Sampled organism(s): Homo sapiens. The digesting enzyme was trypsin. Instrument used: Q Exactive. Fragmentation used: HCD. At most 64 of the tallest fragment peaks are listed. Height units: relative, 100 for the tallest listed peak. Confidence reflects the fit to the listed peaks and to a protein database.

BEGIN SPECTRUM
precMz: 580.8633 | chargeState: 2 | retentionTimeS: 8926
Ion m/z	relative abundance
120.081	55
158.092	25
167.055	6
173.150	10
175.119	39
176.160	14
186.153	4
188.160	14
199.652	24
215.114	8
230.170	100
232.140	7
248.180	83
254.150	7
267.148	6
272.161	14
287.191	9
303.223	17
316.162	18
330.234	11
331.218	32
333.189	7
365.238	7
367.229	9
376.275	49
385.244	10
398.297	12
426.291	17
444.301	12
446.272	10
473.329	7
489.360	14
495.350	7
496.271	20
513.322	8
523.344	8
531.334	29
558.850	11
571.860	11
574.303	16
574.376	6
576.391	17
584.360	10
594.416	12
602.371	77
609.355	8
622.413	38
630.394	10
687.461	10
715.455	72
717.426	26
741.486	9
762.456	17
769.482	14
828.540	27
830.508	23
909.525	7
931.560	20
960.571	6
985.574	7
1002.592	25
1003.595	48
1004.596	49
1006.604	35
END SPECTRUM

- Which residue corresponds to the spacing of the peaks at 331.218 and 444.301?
  Between the peaks lies a gap of 113.083, matching leucine or isoleucine (L/I), for which the residue mass is 113.084.

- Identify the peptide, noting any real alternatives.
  {"[TMT6plex]-TLSALLTGR": 0.99}

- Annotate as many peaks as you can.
  158.092: y1-NH3
175.119: y1
215.114: y2-NH3
230.170: cleaved tag
232.140: y2
254.150: LSA-H2O internal
272.161: LSA internal
303.223: a1
316.162: y3-NH3
331.218: b1
333.189: y3
385.244: LSAL internal
426.291: b2-H2O
444.301: b2
446.272: y4
513.322: b3-H2O
531.334: b3
571.860: prec-H2O^2+
574.376: a4
584.360: b4-H2O
602.371: b4
630.394: y6
687.461: a5
715.455: b5
717.426: y7
828.540: b6
830.508: y8